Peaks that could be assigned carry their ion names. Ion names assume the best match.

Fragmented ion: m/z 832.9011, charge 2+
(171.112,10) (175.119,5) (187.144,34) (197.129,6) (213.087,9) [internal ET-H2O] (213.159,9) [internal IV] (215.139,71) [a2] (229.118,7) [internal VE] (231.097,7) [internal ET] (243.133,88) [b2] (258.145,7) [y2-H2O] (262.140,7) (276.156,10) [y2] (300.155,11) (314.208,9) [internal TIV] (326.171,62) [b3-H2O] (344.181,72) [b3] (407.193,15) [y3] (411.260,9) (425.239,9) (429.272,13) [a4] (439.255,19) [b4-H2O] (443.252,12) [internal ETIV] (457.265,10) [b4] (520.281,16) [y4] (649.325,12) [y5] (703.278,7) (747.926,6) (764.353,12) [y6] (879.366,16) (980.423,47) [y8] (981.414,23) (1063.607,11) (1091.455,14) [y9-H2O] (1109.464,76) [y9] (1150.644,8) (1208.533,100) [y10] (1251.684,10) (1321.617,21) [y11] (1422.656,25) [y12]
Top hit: IETIVETDDELMEK
Reliability: 99%
Modified residues: none
Formula: C70H117N15O29S
Monoisotopic mass: 1663.7862 Da
Precursor mass error: +0.8 ppm
Intensity explained: 81%
Protein: Elongation factor G (fusA, O66428)
Neutral mass: 1663.788 Da
Specificity: one end was not made by the enzyme
Order taken from the database: I1-E2, T7-D8, E13-K14

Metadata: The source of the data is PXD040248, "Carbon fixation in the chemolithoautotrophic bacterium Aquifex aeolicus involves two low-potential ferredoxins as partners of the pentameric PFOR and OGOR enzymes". Species of origin: Aquifex aeolicus. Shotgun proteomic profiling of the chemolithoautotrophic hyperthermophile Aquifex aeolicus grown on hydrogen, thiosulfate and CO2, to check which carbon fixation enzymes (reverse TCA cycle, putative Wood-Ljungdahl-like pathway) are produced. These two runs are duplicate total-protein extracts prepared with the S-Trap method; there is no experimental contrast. The protein sample was treated with trypsin for digestion. Instrument: Q Exactive (fragmentation by HCD).